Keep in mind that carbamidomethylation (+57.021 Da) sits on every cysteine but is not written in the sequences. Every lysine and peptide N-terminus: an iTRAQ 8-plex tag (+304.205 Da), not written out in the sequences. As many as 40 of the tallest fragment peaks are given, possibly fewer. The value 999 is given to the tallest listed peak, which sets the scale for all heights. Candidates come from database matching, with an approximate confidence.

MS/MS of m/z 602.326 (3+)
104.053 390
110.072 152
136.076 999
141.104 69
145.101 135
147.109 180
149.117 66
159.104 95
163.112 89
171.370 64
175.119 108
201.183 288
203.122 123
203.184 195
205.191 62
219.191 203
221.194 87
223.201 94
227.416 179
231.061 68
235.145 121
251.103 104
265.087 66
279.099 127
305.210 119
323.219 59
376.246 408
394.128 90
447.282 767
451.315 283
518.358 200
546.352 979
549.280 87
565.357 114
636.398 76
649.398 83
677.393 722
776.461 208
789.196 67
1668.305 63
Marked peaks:
451.315 y1+ +K
565.357 y2+ +N
636.398 y3+ +A
376.246 b1+ +A
447.282 b2+ +A
546.352 b3+ +V
677.393 b4+ +M
776.461 b5+ +V
518.358 a3+
649.398 a4+
231.061 int. DD
104.053 imm(M)
136.076 imm(Y)
305.210 whole tag
Proposed peptide: AAVMVYDDANK
Certainty: very high, 99%
Modifications: only the fixed ones
Elemental formula: C65[13C]14H129N19[15N]2O24S
Theoretical neutral mass: 1803.9650 Da
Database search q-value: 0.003
Neutral mass: 1803.956 Da
Order taken from the database: Y6-D8

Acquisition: The sample analysed here came from Capra hircus. Sample details: strain: Anhui white goat; material: ovary; itraq mix: prepubertal and pubertal ovaries. Proteins were cut into peptides with trypsin. MS/MS acquired on Q Exactive HF.